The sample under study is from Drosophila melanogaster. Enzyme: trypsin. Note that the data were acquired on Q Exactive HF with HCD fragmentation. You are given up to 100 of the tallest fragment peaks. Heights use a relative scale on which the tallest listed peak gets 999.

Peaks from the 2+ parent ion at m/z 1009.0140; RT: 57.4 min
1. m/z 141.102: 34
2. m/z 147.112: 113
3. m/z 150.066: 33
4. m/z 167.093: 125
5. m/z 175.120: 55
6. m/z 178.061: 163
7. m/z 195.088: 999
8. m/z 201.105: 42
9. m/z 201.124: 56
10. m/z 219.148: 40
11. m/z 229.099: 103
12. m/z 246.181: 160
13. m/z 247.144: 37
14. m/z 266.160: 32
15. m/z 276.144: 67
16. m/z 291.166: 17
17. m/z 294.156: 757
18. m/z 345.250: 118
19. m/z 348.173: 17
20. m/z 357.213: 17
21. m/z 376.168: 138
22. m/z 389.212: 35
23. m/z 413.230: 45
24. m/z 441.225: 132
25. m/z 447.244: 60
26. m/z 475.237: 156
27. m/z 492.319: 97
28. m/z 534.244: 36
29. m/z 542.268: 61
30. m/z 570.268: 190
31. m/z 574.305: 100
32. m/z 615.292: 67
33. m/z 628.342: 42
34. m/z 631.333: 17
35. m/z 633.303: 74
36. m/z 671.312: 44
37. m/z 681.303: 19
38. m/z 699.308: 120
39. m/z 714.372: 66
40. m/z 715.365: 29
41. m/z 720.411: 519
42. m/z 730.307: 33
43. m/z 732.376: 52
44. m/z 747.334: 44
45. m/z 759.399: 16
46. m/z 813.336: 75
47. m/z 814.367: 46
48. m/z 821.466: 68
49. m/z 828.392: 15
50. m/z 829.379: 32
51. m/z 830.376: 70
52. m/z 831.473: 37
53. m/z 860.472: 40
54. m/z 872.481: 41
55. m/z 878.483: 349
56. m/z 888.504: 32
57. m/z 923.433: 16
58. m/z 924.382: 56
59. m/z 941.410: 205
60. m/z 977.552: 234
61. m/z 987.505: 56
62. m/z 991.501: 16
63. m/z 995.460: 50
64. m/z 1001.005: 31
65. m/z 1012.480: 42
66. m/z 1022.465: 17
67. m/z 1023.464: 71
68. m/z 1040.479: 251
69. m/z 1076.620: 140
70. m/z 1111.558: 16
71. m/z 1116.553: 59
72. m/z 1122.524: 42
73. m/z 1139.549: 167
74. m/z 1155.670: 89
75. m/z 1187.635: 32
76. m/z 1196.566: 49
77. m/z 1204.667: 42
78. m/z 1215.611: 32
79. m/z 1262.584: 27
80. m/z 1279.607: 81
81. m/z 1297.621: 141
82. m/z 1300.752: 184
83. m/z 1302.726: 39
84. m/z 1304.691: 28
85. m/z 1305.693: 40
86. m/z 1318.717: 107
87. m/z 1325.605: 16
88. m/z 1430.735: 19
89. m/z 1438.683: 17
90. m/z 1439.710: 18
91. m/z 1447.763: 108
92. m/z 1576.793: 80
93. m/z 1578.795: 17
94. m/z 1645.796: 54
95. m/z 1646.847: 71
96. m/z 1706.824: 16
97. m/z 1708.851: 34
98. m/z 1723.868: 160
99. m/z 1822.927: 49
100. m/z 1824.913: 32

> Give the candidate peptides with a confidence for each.
  GHVFEENQVVGTPMFVVK, near certain, 99%

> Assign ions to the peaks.
- y1, 147.112
- a2, 167.093
- b2, 195.088
- PM-CO internal, 201.105
- VF-CO internal, 219.148
- PM internal, 229.099
- y2, 246.181
- VF internal, 247.144
- a3, 266.160
- b3-H2O, 276.144
- b3, 294.156
- y3, 345.250
- VVGT internal, 357.213
- PMF internal, 376.168
- a4, 413.230
- b4, 441.225
- PMFV internal, 475.237
- y4, 492.319
- b5, 570.268
- PMFVV internal, 574.305
- a6, 671.312
- b6-H2O, 681.303
- b6, 699.308
- y6, 720.411
- y7, 821.466
- y8-H2O, 860.472
- y8, 878.483
- b8-NH3, 924.382
- b8, 941.410
- y9, 977.552
- a9, 1012.480
- b9-H2O, 1022.465
- b9-NH3, 1023.464
- b9, 1040.479
- y10, 1076.620
- a10, 1111.558
- b10-NH3, 1122.524
- b10, 1139.549
- b11, 1196.566
- y11, 1204.667
- b12-H2O, 1279.607
- b12, 1297.621
- y12, 1318.717
- y13-NH3, 1430.735
- y13, 1447.763
- y14, 1576.793
- y15, 1723.868
- y16, 1822.927

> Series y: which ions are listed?
y1, y2, y3, y4, y6, y7, y8, y9, y10, y11, y12, y13, y14, y15 and y16.

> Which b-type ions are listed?
b2, b3, b4, b5, b6, b8, b9, b10, b11 and b12.